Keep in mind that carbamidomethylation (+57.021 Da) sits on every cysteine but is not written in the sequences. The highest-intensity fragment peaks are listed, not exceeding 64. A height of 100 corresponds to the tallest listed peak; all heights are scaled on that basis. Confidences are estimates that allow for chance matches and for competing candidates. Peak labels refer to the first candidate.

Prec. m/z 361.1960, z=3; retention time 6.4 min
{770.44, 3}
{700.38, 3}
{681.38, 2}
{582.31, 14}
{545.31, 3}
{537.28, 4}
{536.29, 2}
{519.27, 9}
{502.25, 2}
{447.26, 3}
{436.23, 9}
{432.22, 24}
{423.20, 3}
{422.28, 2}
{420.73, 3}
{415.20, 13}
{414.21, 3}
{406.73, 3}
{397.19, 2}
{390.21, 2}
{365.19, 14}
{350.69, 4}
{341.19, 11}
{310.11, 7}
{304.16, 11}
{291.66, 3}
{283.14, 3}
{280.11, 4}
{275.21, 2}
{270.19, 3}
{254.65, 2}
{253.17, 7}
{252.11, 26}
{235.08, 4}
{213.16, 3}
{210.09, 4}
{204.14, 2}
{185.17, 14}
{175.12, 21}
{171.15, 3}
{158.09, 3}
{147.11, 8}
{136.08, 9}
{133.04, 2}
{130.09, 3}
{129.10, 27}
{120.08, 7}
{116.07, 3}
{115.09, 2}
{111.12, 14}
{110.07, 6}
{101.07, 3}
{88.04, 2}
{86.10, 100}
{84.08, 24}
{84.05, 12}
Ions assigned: 175.12 [y1 +R]; 304.16 [y2 +E]; 432.22 [y3 +Q]; 545.31 [y4 +L]; 252.11 [b2 +NH]; 365.19 [b3 +I]; 436.23 [b4 +A]; 537.28 [b5 +T]; 158.09 [y1-17]; 414.21 [y3-18]; 415.20 [y3-17]; 350.69 [y6-17^2+]; 406.73 [y7-18^2+]; 235.08 [b2-17]; 519.27 [b5-18]; 84.05 [imm. E-18]; 86.10 [imm. L/I]; 101.07 [imm. Q]; 110.07 [imm. H]
Best match: NHIATLQER
Est. probability: 0.99
Also possible: nothing close
Modified residues: none
Formula: C45H76N16O15
Calculated mass: 1080.5676 Da
Intensity explained: 56%
Bonds covered: 7 of 8
Residues whose order the peaks leave open: N1-H2

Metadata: Proteolysis was carried out with trypsin. Acquired on Q Exactive with HCD.